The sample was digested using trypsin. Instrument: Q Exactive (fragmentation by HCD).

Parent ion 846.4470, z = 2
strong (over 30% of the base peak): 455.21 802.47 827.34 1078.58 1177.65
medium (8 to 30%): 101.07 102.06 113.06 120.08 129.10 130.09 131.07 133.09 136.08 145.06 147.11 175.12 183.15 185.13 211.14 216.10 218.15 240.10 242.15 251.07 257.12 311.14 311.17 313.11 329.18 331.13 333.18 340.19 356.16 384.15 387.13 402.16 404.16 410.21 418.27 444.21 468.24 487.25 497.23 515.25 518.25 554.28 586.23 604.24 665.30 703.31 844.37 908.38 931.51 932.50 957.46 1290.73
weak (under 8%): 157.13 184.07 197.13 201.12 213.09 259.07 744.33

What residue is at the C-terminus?
The residue is lysine (K).

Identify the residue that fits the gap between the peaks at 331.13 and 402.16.
They sit 71.03 apart, and that matches alanine (A) (residue mass 71.04).

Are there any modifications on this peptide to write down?
No modification to report.

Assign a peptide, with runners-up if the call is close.
ADSGALVFEPSSLTVAK (0.99)

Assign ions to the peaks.
802.47: y(8)
1078.58: y(10)
1177.65: y(11)
218.15: y(2)
402.16: b(5)
120.08: F immonium
216.10: int SGA
129.10: y(1)-H2O
331.13: b(4)
147.11: y(1)
931.51: y(9)
1290.73: y(12)
329.18: int SGAL
242.15: int GAL
418.27: y(4)
130.09: y(1)-NH3
384.15: b(5)-H2O
313.11: b(4)-H2O
497.23: b(6)-H2O
102.06: E immonium
201.12: y(2)-NH3